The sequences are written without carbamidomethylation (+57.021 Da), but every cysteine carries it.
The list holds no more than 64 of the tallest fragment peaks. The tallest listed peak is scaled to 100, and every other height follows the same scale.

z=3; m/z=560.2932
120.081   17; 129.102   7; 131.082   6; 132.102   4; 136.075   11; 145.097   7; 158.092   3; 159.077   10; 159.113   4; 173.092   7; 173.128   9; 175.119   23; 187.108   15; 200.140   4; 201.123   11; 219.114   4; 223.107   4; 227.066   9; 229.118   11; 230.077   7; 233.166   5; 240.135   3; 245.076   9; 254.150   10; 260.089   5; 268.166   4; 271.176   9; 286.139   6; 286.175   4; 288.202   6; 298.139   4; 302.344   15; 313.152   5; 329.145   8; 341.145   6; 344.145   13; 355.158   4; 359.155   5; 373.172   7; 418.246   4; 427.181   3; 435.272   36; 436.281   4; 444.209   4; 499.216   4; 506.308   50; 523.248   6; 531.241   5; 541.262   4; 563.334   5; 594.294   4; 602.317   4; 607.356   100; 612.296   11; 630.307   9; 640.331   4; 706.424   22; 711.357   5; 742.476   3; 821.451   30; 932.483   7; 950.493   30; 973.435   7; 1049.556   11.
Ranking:
1. ASIGDSVVEDVTAFLR (0.99)
Molecular formula: C73H119N19O26 | Intensity explained: 80% | Cleavages seen: 12 of 15 | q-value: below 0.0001 | Measured neutral mass: 1677.858 Da | Residues whose order the peaks leave open: A1-S2, I3-D5
Fragment annotation: 120.081 = F immonium, 131.082 = a2, 145.097 = internal TA-CO, 158.092 = y1-NH3, 159.077 = b2, 159.113 = internal SV-CO, 173.092 = internal TA, 173.128 = internal SI-CO, 175.119 = y1, 187.108 = internal SV, 201.123 = internal SI, 219.114 = internal AF, 227.066 = internal ED-H2O, 229.118 = internal VE, 245.076 = internal ED, 254.150 = b3-H2O, 260.089 = internal GDS, 268.166 = internal SVV-H2O, 271.176 = y2-NH3, 286.139 = internal IGD, 286.175 = internal SVV, 288.202 = y2, 344.145 = internal VED, 359.155 = internal GDSV, 373.172 = internal SIGD, 418.246 = y3-NH3, 435.272 = y3, 444.209 = b5, 506.308 = y4, 531.241 = b6, 602.317 = a7, 607.356 = y5, 612.296 = b7-H2O, 630.307 = b7, 706.424 = y6, 821.451 = y7, 932.483 = y8-H2O, 950.493 = y8, 1049.556 = y9

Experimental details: The sample originates from Giardia duodenalis assemblage B. Sample conditions: strain: WBC6; material: trophozoites; genotype: wild type (untransfected); medium: modified TYI-S-33. Digestion of the proteins employed trypsin. Fragmentation by HCD; spectra measured on Q Exactive HF.